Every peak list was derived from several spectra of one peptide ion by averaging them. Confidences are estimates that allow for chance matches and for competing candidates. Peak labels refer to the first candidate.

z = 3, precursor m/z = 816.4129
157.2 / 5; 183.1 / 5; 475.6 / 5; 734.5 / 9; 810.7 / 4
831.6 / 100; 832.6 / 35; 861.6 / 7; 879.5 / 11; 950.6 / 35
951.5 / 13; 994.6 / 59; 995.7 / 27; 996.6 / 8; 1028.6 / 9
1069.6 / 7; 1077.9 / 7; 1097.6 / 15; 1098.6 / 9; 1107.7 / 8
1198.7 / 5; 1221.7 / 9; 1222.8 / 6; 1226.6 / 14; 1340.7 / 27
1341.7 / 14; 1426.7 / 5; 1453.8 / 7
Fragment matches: 734.5 y6, 831.6 y7, 994.6 y8, 1107.7 y9, 1221.7 y10, 879.5 b7, 950.6 b8, 1097.6 b9, 1226.6 b10, 1340.7 b11, 1453.8 b12, 157.2 y1-H2O, 861.6 b7-H2O, 1069.6 a9, 1198.7 a10, 810.7 precursor-H2O^3+, 832.6 y7 iso1, 951.5 b8 iso1, 995.7 y8 iso1, 1098.6 b9 iso1, 1222.8 y10 iso1, 1341.7 b11 iso1
Candidate sequences:
  VREETYTAFENIYPVLAEFR - 90%
Modifications: none
Share of listed intensity explained: 92%
Organism: Zea mays

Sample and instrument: The sample is from Zea mays. Fragmentation technique: HCD. Fragments were measured at unit resolution, so match them within 0.5 m/z.